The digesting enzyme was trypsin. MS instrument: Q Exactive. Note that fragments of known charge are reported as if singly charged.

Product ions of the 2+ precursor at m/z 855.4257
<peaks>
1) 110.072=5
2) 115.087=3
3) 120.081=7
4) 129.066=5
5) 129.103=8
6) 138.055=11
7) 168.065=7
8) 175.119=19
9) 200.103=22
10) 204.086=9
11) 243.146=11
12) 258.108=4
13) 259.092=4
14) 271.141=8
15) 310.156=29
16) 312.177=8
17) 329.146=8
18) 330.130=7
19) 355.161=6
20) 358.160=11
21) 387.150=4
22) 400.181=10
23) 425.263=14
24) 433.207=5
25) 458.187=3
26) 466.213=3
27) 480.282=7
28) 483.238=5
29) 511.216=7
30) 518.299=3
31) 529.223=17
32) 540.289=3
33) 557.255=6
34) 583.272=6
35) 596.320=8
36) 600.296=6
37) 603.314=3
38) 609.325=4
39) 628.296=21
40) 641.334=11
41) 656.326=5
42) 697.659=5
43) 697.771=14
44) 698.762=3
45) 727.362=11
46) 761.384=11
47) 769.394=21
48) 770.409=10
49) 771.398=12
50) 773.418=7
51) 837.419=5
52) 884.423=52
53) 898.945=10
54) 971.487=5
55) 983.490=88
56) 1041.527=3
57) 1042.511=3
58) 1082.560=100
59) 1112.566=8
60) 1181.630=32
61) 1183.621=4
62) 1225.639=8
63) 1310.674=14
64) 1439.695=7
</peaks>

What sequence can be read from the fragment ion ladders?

For the precursor at m/z 855.4257 in charge state 2+, the neutral mass is 1708.837 Da.

Starting from water plus a proton (19.018), the y series reads from the C-terminus:
y1 175.119: +156.101 = R
y2 312.177: +137.058 = H
y3 425.263: +113.086 = L/I
y4 540.289: +115.026 = D
y5 641.334: +101.045 = T
y6 769.394: +128.060 = Q
y7 884.423: +115.029 = D
y8 983.490: +99.067 = V
y9 1082.560: +99.070 = V
y10 1181.630: +99.070 = V
y11 1310.674: +129.044 = E
From the last y ion to the whole peptide (MH+): 399.17 = an unassigned stretch

Start at 1.007 (a proton) and follow the b series from the N-terminus:
b 200.103: +199.096 = a gap that fits A + Q (order open)
b 271.141: +71.038 = A
b 400.181: +129.040 = E
b 529.223: +129.042 = E
b 628.296: +99.073 = V
b 727.362: +99.066 = V

What the steps support is {199.096}AEEVVVDQTDLHR; they leave the rest open. Each L may be isoleucine.

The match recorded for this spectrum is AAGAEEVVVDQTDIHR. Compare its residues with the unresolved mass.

AAG accounts for the 199.096 gap (calc. 199.096).
The peptide's calculated mass is 1708.838 Da.

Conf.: near certain
Peak annotations: 110.072 (imm(H)); 115.087 (a2); 129.066 (internal AG); 175.119 (y1); 200.103 (b3); 243.146 (a4); 258.108 (internal GAE); 259.092 (internal EE); 271.141 (b4); 312.177 (y2); 329.146 (internal AGAE); 330.130 (internal AEE); 358.160 (internal EEV); 387.150 (internal GAEE); 400.181 (b5); 425.263 (y3); 483.238 (y8-H2O++); 511.216 (b6-H2O); 529.223 (b6); 540.289 (y4); 600.296 (a7); 628.296 (b7); 641.334 (y5); 727.362 (b8); 769.394 (y6); 884.423 (y7); 983.490 (y8); 1082.560 (y9); 1181.630 (y10); 1310.674 (y11)